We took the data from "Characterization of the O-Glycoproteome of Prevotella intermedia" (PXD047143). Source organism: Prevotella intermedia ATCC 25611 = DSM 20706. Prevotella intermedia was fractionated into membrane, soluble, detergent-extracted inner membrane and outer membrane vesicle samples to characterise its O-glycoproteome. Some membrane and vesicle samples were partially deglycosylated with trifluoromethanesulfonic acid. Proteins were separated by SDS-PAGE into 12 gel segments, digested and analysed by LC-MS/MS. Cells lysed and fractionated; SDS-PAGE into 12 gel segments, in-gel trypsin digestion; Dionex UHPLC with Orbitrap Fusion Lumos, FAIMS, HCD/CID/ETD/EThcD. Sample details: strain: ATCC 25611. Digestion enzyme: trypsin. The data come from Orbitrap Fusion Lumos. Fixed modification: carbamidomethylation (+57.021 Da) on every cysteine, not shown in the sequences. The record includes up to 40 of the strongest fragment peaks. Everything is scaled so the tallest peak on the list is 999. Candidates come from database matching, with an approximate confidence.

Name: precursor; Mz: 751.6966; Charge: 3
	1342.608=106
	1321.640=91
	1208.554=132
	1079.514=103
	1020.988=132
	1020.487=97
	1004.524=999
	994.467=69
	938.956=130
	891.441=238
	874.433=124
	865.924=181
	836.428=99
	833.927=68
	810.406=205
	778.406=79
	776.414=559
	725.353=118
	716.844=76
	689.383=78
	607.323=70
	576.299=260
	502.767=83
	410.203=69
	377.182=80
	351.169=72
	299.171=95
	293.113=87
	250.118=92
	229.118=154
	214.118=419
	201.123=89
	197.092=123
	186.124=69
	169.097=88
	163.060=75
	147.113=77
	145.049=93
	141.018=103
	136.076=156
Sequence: VNYEQGIQLENETQKQM(ox)GK
ID confidence: very high
Alternatives: -
Modifications: oxidation on M17; Calculated monoisotopic mass: 2252.0743 Da; Intensity explained: 48%; Measured neutral mass: 2252.068 Da
What each peak is: 147.113 = y1, 351.169 = y3, 607.323 = y5, 836.428 = y7, 1079.514 = y9, 1208.554 = y10, 1321.640 = y11, 725.353 = y12++, 810.406 = y14++, 874.433 = y15++, 938.956 = y16++, 1020.487 = y17++, 214.118 = b2, 377.182 = b3, 410.203 = y7-NH3++, 716.844 = y12-NH3++, 778.406 = y14-CH4SO++, 865.924 = y15-NH3++, 197.092 = b2-NH3, 186.124 = a2, 293.113 = int(YE), 299.171 = int(QGI), 136.076 = imm(Y), 1020.988 = y17++ iso1